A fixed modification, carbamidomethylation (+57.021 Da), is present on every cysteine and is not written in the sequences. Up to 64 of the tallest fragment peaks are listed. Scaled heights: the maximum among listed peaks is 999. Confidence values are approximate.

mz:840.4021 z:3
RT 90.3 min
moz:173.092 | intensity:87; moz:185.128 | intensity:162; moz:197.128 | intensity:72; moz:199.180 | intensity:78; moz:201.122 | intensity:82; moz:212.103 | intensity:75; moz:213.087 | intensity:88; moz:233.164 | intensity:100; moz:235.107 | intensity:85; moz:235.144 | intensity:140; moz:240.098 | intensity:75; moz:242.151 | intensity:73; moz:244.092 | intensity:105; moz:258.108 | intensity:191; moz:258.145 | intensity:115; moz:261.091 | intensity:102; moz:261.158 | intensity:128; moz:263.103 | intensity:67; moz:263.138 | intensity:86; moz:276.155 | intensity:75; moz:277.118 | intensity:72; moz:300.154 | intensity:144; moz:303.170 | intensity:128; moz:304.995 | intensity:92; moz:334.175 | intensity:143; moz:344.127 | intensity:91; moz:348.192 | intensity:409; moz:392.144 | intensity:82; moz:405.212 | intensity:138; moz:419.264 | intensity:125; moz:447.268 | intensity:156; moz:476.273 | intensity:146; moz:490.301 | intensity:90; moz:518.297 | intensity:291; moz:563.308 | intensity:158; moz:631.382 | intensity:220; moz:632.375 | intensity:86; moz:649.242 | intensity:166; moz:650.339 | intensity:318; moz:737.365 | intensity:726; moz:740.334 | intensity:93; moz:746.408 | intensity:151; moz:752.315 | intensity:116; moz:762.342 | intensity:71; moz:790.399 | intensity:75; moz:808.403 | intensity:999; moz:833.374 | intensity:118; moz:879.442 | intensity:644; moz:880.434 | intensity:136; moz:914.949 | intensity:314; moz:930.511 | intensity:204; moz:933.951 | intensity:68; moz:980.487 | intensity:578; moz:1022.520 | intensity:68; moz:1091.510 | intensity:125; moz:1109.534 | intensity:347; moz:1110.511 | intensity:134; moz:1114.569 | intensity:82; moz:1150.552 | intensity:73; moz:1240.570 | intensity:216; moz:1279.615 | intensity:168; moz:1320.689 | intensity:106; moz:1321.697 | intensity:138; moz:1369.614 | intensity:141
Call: no reliable match

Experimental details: Cleavage enzyme: trypsin. These are HCD spectra acquired on Q Exactive HF-X.